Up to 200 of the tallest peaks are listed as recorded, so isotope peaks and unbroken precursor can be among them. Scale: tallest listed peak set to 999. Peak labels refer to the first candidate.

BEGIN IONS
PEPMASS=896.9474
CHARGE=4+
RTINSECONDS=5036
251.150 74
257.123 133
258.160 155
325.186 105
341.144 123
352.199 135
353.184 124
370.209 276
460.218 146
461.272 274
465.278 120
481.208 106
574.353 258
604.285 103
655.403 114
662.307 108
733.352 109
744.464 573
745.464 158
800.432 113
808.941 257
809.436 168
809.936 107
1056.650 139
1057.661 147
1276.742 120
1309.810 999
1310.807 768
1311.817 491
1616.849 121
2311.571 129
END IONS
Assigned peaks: 461.272 = y4 | 574.353 = y5 | 744.464 = y7 | 1276.742 = y12 | 1616.849 = y15 | 808.941 = y15(2+) | 800.432 = y15-17(2+) | 258.160 = a2 | 341.144 = internal PQD | 460.218 = internal PTFN | 745.464 = y7 isotope | 809.436 = y15(2+) isotope | 809.936 = y15(2+) 2nd isotope
Interpretation: WVTFC[Carbamidomethyl]SAEWPTFNVGWPQDGTFNLGIISQVK
Assignment confidence: weak, 60%
Next best: none of these [weak, 40%]
Observed mass: 3583.760 Da

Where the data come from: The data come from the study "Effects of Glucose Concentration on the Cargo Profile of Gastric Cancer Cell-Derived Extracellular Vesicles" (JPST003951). The biological source of the sample is Mus musculus. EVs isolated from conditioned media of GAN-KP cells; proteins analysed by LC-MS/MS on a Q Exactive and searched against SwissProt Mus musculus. Experimental condition: strain: GAN-KP gastric cancer cells; material: extracellular vesicles from conditioned medium. The peptides result from digestion with trypsin. Run on Q Exactive.